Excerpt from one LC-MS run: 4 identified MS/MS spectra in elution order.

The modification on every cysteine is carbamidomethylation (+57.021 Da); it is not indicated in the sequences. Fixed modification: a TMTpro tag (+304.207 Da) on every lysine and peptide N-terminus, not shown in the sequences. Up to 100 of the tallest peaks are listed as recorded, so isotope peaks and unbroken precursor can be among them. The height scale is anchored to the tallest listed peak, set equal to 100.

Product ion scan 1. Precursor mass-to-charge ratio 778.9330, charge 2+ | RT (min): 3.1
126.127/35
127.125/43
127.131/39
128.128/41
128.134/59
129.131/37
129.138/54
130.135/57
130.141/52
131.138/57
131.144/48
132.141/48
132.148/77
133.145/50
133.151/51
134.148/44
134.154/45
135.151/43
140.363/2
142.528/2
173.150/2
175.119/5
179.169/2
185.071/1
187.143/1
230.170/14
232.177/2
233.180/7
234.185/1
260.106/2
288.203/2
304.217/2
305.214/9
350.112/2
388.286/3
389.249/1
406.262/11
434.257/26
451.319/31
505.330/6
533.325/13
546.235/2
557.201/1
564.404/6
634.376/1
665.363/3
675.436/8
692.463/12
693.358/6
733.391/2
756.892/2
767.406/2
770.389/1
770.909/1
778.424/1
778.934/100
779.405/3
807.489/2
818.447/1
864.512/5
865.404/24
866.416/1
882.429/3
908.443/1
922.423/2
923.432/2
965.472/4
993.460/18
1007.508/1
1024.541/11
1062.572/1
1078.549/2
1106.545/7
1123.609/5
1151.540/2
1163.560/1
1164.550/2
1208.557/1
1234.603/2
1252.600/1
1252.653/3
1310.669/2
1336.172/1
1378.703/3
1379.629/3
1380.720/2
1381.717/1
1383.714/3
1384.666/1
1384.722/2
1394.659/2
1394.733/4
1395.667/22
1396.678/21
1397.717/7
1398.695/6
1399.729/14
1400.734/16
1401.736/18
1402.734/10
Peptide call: EVCGDQIK
Certainty: 99%
Matched peaks:
126.127,reporter ion
127.125,reporter ion
127.131,reporter ion
128.128,reporter ion
128.134,reporter ion
129.131,reporter ion
129.138,reporter ion
130.135,reporter ion
130.141,reporter ion
131.138,reporter ion
131.144,reporter ion
132.141,reporter ion
132.148,reporter ion
133.145,reporter ion
133.151,reporter ion
134.148,reporter ion
134.154,reporter ion
135.151,reporter ion
260.106,VC internal
305.214,intact tag
406.262,a1
434.257,b1
451.319,y1
505.330,a2
533.325,b2
564.404,y2
665.363,a3
675.436,y3-NH3
692.463,y3
693.358,b3
778.934,precursor^2
807.489,y4
864.512,y5
865.404,b5
965.472,a6
993.460,b6
1007.508,y6-NH3
1024.541,y6
1078.549,a7
1106.545,b7
1123.609,y7
Probably co-isolated: TVENCVCTLR, charge 2, m/z 778.40; its peaks: y1 175.119, y2 288.203, y3 389.249, b3 634.376, b5 908.443, y7 922.423

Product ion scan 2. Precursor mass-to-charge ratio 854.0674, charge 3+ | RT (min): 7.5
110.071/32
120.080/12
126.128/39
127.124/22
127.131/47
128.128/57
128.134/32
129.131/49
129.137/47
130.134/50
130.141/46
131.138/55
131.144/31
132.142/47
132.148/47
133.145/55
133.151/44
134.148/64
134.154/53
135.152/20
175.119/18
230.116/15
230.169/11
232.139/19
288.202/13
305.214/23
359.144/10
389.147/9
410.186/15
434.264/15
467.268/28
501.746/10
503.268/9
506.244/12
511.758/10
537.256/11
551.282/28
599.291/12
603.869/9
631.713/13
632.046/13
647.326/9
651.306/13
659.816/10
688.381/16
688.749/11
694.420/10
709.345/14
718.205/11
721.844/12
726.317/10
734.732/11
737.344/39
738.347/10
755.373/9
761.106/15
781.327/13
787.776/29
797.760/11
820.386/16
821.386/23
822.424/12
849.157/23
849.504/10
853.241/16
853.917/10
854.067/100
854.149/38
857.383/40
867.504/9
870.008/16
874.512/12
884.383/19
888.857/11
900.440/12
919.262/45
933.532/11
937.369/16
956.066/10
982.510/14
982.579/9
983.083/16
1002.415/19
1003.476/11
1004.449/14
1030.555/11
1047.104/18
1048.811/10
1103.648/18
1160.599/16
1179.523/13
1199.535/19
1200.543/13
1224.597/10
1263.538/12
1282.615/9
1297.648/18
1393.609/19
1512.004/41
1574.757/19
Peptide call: YNCDFCVHGNDITLTVDGR
Certainty: 90%
Matched peaks:
110.071,immonium H
120.080,immonium F
126.128,reporter ion
127.124,reporter ion
127.131,reporter ion
128.128,reporter ion
128.134,reporter ion
129.131,reporter ion
129.137,reporter ion
130.134,reporter ion
130.141,reporter ion
131.138,reporter ion
131.144,reporter ion
132.142,reporter ion
132.148,reporter ion
133.145,reporter ion
133.151,reporter ion
134.148,reporter ion
134.154,reporter ion
135.152,reporter ion
175.119,y1
232.139,y2
305.214,intact tag
854.067,precursor^3
857.383,b4
874.512,y8
1004.449,b5
1160.599,y11
1263.538,b7
1297.648,y12

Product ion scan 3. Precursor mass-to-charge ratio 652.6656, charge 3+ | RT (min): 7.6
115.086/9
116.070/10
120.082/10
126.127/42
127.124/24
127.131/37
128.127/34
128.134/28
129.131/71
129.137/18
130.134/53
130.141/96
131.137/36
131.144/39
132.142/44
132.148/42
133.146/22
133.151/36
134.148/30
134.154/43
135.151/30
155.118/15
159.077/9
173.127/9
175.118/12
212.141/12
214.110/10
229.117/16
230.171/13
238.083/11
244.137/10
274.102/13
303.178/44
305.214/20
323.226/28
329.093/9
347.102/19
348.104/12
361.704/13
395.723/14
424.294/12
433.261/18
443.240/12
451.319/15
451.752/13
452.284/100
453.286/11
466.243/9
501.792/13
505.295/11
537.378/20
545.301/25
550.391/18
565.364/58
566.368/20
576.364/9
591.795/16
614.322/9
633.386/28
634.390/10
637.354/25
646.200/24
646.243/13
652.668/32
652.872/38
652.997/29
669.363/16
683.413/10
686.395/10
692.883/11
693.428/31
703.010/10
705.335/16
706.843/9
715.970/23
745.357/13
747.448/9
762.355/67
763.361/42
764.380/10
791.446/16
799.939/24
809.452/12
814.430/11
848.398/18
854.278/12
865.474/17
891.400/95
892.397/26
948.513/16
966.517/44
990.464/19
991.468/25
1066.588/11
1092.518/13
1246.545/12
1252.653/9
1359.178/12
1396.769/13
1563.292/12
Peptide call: FLQDGTVEGCLEQR
Certainty: 99%
Matched peaks:
120.082,immonium F
126.127,reporter ion
127.124,reporter ion
127.131,reporter ion
128.127,reporter ion
128.134,reporter ion
129.131,reporter ion
129.137,reporter ion
130.134,reporter ion
130.141,reporter ion
131.137,reporter ion
131.144,reporter ion
132.142,reporter ion
132.148,reporter ion
133.146,reporter ion
133.151,reporter ion
134.148,reporter ion
134.154,reporter ion
135.151,reporter ion
175.118,y1
274.102,DGT internal
303.178,y2
305.214,intact tag
329.093,EGC-H2O internal
347.102,EGC internal
424.294,a1
452.284,b1
453.286,b1 iso1
537.378,a2
545.301,y4
565.364,b2
566.368,b2 iso1
652.668,precursor^3
652.997,precursor^3 iso1
693.428,b3
705.335,y5
762.355,y6
763.361,y6 iso1
865.474,b5
891.400,y7
892.397,y7 iso1
948.513,b6-H2O
966.517,b6
990.464,y8
1246.545,y11-NH3

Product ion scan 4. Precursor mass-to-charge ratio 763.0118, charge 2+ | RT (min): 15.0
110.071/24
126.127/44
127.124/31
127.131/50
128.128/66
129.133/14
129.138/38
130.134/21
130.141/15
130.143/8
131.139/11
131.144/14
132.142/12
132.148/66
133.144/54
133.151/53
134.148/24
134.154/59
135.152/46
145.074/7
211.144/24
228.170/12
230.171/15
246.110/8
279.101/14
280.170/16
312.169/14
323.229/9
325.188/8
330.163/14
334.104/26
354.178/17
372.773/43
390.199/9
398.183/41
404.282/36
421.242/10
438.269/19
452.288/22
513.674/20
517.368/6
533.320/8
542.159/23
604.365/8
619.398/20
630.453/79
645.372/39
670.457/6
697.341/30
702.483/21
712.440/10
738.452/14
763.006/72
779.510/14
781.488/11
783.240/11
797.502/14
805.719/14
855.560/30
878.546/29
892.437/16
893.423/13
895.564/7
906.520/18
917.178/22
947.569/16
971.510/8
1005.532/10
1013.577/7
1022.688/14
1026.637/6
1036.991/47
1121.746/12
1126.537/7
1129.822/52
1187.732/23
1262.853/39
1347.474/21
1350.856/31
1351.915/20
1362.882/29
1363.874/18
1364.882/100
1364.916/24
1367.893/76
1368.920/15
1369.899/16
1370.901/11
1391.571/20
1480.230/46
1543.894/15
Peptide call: VILPQVLLGLR
Certainty: 90%
Matched peaks:
126.127,reporter ion
127.124,reporter ion
127.131,reporter ion
128.128,reporter ion
129.133,reporter ion
129.138,reporter ion
130.134,reporter ion
130.141,reporter ion
130.143,reporter ion
131.139,reporter ion
131.144,reporter ion
132.142,reporter ion
132.148,reporter ion
133.144,reporter ion
133.151,reporter ion
134.148,reporter ion
134.154,reporter ion
135.152,reporter ion
404.282,b1
517.368,b2
630.453,b3
670.457,y6
763.006,precursor^2
781.488,y7-NH3
855.560,b5
878.546,y8-NH3
895.564,y8
1121.746,y10

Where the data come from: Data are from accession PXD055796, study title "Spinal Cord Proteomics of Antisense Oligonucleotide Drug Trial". Organism(s): Homo sapiens. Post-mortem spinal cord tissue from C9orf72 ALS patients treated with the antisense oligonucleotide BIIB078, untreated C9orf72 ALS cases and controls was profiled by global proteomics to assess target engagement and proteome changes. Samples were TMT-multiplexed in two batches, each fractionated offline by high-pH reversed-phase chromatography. Sample conditions: run type: fraction series; material: spinal cord tissue; extract: high-pH reversed-phase peptide fraction; fraction: 62. Protein cleavage by trypsin. Acquisition: HCD on Orbitrap Astral.